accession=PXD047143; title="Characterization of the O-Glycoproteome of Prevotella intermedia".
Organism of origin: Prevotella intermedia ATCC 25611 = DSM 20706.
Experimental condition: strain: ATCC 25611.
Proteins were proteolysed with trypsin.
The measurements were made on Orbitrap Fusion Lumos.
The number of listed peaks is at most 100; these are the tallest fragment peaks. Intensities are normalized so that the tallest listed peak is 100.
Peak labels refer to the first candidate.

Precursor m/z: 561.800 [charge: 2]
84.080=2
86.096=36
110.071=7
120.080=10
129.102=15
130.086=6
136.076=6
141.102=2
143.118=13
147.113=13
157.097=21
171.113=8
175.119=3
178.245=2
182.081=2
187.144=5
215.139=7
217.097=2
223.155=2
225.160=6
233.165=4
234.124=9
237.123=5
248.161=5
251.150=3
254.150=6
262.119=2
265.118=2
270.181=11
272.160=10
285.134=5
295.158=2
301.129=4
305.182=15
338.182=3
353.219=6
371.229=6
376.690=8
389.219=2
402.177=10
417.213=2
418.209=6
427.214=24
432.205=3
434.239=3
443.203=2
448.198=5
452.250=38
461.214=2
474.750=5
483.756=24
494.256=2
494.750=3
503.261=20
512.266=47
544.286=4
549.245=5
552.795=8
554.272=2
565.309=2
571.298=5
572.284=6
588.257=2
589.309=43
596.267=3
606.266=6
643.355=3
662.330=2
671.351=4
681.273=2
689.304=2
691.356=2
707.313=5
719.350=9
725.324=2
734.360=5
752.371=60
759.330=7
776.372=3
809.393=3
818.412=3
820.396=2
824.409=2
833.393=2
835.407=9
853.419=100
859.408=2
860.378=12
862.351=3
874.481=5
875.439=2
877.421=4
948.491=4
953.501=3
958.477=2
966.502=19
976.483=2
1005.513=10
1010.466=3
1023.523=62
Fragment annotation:
147.113,y1
248.161,y2
305.182,y3
452.250,y4
589.309,y5
295.158,y5 2+
752.371,y6
376.690,y6 2+
853.419,y7
427.214,y7 2+
966.502,y8
483.756,y8 2+
1023.523,y9
512.266,y9 2+
157.097,b2
270.181,b3
371.229,b4
671.351,b6
818.412,b7
875.439,b8
976.483,b9
130.086,y1-NH3
434.239,y4-H2O
571.298,y5-H2O
572.284,y5-NH3
734.360,y6-H2O
835.407,y7-H2O
418.209,y7-H2O 2+
948.491,y8-H2O
474.750,y8-H2O 2+
1005.513,y9-H2O
503.261,y9-H2O 2+
353.219,b4-H2O
958.477,b9-H2O
129.102,a2
643.355,a6
552.795,parent-H2O 2+
143.118,int(GL-CO)
171.113,int(GL)
187.144,int(LT-CO)
215.139,int(LT)
237.123,int(TY-CO)
254.150,int(GLT-H2O)
265.118,int(TY)
272.160,int(GLT)
285.134,int(HF)
301.129,int(YH)
402.177,int(TYH)
443.203,int(HFGT)
448.198,int(YHF)
549.245,int(TYHF)
84.080,imm. K-NH3
86.096,imm. L/I
110.071,imm. H
120.080,imm. F
136.076,imm. Y
Best candidate: VGLTYHFGTK
Match probability: 99%
Other contenders: nothing close
Mods: none
Chemical formula: C53H79N13O14
Calculated mass: 1121.5869 Da
Explained intensity: 84%
Stretches of unproven order: none